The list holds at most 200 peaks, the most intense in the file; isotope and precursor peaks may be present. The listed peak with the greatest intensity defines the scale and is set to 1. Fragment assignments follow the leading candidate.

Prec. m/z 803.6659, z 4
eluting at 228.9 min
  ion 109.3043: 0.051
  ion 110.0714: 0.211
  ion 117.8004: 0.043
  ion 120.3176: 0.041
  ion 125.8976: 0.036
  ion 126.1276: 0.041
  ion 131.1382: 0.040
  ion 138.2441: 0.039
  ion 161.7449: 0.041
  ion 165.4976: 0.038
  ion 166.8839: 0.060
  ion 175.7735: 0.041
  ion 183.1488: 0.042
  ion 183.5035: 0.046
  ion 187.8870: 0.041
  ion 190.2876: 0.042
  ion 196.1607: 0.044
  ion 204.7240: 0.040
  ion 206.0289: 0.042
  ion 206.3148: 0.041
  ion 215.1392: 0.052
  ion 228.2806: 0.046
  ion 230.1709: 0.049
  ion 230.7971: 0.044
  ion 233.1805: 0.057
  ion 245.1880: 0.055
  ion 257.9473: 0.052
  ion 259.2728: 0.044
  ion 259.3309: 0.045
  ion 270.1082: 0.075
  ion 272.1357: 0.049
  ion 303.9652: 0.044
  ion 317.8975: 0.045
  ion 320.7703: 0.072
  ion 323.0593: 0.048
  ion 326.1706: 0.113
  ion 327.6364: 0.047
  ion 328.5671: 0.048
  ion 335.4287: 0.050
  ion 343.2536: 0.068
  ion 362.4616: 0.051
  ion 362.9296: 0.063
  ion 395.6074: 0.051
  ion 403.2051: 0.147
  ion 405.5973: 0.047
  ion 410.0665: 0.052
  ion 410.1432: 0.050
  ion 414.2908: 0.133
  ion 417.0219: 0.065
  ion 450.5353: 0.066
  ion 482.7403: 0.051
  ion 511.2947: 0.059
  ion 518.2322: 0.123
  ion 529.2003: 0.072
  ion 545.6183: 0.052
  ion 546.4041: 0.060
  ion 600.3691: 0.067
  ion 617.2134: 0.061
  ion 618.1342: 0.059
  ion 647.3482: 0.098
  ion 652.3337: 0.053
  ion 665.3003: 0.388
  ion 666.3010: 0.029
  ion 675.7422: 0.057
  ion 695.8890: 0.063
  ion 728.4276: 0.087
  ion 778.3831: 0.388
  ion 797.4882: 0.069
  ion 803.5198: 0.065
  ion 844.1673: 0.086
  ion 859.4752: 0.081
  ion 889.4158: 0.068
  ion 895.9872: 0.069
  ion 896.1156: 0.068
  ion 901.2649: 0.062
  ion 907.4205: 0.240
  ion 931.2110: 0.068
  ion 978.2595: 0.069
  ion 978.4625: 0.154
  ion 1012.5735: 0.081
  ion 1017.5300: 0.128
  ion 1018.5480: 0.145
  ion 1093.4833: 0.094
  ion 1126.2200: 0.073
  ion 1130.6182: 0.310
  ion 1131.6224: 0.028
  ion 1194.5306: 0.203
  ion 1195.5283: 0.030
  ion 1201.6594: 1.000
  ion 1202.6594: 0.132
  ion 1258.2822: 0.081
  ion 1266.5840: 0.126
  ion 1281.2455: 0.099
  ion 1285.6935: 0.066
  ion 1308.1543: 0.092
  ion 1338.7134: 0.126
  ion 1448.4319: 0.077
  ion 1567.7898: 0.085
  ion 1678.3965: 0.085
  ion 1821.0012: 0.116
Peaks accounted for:
403.21  y3 +NNR
518.23  y4 +D
665.30  y5 +F
778.38  y6 +L
907.42  y7 +E
978.46  y8 +A
1093.48  y9 +D
1194.53  y10 +T
343.25  b1 +[TMT6plex]-L
414.29  b2 +A
600.37  b3 +W
728.43  b4 +Q
859.48  b5 +M
1017.53  b7 +SA
1130.62  b8 +L
1201.66  b9 +A
1338.71  b10 +H
272.14  y2-NH3
889.42  y7-H2O
326.17  PLD internal
110.07  imm H
230.17  cleaved tag
126.13  reporter
131.14  reporter
666.30  y5 M+1
1131.62  b8 M+1
1195.53  y10 M+1
1202.66  b9 M+1
Ranked matches:
1) [TMT6plex]-LAWQMSALAHPLDIAVATDAELFDNNR (0.99)
Modifications: a TMT 6/10/11-plex tag on the N-terminus
Formula: C140[13C]4H224N37[15N]O43S
Monoisotopic mass: 3210.6335 Da
Precursor mass error: +0.3 ppm
Cleavages seen: 17 of 26
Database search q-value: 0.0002
Measured neutral mass: 3210.634 Da
Stretches of unproven order: S6-A7, P11-A17, N25-R27

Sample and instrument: Organism(s): Mytilus galloprovincialis. Recorded for this sample: run type: fraction series; material: gills; mixed conditions: control, solvent control (acetone) and TDCPP 10 µg/L at 7 and 28 days; extract: high pH reversed-phase peptide fraction; fraction: fraction 7. The proteins were cleaved with trypsin. The data come from LTQ Orbitrap Elite.